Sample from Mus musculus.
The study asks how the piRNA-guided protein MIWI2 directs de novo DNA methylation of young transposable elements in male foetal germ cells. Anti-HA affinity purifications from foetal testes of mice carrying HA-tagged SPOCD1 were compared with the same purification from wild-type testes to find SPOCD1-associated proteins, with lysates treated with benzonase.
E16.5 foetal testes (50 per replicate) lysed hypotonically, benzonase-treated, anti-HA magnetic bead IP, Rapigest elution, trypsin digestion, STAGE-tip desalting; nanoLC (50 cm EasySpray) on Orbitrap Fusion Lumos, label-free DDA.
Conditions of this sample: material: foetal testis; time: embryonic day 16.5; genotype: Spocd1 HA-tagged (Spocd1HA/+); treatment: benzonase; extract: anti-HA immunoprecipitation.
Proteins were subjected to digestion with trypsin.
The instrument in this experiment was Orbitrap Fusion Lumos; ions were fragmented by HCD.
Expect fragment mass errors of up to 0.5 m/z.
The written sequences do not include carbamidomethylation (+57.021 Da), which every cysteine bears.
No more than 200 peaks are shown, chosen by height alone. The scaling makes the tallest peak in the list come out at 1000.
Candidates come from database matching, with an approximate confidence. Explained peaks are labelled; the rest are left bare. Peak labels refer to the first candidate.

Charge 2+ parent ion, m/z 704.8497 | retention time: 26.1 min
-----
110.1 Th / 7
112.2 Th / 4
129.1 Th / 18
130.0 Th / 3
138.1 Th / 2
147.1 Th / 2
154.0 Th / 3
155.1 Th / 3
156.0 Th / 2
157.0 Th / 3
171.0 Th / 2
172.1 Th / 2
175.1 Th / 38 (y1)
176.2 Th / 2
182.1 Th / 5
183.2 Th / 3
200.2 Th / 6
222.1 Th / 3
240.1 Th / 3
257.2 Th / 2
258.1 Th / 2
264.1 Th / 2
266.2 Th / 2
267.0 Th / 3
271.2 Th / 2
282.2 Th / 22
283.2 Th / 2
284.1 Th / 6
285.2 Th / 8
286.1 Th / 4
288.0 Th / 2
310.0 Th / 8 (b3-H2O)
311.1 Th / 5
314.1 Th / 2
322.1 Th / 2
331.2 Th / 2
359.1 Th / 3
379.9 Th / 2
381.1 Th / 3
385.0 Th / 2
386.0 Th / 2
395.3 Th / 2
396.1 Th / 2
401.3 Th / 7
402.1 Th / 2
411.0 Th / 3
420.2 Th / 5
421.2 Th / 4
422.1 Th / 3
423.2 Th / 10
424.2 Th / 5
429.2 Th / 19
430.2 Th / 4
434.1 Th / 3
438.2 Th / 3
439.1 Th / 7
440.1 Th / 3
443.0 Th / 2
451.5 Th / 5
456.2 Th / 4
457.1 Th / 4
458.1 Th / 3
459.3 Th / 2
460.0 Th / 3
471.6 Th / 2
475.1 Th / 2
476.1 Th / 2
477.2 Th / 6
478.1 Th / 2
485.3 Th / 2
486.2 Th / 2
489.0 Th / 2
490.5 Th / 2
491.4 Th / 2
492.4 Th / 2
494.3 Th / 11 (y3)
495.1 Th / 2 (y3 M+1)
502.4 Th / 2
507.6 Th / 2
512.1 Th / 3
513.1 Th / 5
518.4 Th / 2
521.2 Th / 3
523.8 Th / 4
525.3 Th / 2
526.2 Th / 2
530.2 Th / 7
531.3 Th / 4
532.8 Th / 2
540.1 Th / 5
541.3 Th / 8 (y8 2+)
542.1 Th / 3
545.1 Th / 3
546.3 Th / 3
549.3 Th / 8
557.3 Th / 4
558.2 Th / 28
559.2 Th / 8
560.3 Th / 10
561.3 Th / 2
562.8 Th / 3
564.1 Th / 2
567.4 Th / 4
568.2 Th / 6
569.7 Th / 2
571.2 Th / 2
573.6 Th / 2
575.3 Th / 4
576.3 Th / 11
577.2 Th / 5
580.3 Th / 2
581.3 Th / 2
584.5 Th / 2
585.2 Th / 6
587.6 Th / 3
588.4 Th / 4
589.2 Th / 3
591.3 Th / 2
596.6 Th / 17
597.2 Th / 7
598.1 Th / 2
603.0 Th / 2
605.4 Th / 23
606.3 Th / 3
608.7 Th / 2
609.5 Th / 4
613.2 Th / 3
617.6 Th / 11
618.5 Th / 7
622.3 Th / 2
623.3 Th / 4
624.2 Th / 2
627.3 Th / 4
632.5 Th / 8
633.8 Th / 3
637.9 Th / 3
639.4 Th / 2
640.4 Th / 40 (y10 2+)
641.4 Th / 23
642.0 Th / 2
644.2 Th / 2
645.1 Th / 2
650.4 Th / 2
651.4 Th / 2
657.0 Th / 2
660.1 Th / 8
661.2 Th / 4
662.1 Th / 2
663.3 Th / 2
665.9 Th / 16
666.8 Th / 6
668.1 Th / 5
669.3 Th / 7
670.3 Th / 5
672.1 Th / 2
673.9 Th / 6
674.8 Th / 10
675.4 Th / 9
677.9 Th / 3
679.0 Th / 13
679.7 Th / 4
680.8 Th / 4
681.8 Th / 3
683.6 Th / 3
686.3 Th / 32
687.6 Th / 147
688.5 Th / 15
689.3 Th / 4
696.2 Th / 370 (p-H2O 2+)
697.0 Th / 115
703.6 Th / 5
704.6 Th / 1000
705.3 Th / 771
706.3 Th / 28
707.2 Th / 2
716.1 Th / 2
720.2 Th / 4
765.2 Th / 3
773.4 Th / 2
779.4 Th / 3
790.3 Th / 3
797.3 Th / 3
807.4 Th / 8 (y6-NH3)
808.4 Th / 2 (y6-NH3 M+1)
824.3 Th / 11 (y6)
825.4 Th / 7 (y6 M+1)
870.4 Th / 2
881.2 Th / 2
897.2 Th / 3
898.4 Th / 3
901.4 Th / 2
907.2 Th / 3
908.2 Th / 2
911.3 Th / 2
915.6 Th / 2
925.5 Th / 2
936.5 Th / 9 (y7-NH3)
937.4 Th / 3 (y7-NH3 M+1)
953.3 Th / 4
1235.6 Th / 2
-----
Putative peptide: QAKQESNEYRR, probability 99%
Error: -0.5 ppm
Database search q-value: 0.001
From protein: Vimentin (Vim, P20152)
Location: 311-321
Protein's organism: Mus musculus
Neutral mass: 1407.685 Da